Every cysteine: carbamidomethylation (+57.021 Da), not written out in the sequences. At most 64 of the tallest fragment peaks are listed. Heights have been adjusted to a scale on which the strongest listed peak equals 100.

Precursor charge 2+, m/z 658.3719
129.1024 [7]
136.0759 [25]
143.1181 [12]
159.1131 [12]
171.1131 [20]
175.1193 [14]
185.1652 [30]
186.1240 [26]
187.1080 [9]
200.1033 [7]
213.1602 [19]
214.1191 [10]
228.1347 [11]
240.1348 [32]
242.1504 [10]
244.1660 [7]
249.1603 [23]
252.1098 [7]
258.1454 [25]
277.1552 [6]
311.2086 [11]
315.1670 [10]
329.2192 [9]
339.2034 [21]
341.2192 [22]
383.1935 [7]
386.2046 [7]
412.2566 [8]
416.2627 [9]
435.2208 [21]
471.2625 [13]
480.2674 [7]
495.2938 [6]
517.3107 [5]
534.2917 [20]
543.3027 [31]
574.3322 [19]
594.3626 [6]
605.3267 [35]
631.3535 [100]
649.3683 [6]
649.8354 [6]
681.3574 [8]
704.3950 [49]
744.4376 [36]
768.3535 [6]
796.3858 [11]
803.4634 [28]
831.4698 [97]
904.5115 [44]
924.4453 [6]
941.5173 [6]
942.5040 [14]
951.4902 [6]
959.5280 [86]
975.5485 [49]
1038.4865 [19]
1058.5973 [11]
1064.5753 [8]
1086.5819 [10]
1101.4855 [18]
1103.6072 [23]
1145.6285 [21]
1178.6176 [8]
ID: VASVQSLGGTGALR (prob. 99%)
Monoisotopic mass: 1314.7256 Da
Mass error: +2.8 ppm
Intensity explained: 49%
Protein: Aspartate aminotransferase (Got1, G3GZZ0)
Protein positions: 101-114
Order not shown by the fragments: V1-A2, G11-L13
Assigned peaks: 175.1193 [y1]; 416.2627 [y4]; 517.3107 [y5]; 574.3322 [y6]; 631.3535 [y7]; 744.4376 [y8]; 831.4698 [y9]; 959.5280 [y10]; 480.2674 [y10^2+]; 1058.5973 [y11]; 1145.6285 [y12]; 171.1131 [b2]; 258.1454 [b3]; 941.5173 [y10-18]; 942.5040 [y10-17]; 471.2625 [y10-18^2+]; 240.1348 [b3-18]; 339.2034 [b4-18]; 143.1181 [a2]; 649.3683 [precursor-18^2+]; 159.1131 [internal SV-28]; 187.1080 [internal SV]; 228.1347 [internal VQ]; 242.1504 [internal GAL]; 315.1670 [internal SVQ]; 386.2046 [internal ASVQ]
Looks chimeric with: VLQATVVAVGSGSK, 2+, precursor 658.38. Ions: 213.1602 [b2]; 341.2192 [b3]; 412.2566 [b4]; 435.2208 [y5]; 534.2917 [y6]; 605.3267 [y7]; 704.3950 [y8]; 803.4634 [y9]; 904.5115 [y10]; 975.5485 [y11]; 1103.6072 [y12]

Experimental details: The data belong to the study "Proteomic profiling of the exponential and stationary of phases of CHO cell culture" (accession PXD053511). The sample originates from Cricetulus griseus. The digesting enzyme was trypsin. Instrument: Orbitrap Eclipse (fragmentation by HCD).